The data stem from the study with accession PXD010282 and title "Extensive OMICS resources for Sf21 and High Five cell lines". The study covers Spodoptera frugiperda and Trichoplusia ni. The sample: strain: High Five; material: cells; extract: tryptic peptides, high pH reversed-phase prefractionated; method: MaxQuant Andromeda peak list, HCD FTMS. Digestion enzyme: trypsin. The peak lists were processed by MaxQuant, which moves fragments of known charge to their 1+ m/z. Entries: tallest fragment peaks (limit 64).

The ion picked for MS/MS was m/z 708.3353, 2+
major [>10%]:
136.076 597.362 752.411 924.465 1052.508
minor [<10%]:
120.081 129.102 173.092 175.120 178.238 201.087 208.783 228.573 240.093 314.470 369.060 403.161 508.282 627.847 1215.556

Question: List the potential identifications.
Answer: EAYGAGDPFYGLR - very high, 99%

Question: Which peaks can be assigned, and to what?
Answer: 120.08 = immonium F; 136.08 = immonium Y; 173.09 = a2; 175.12 = y1; 201.09 = b2; 403.16 = b4-H2O; 508.28 = y4; 752.41 = y6; 924.47 = y8; 1052.51 = y10; 1215.56 = y11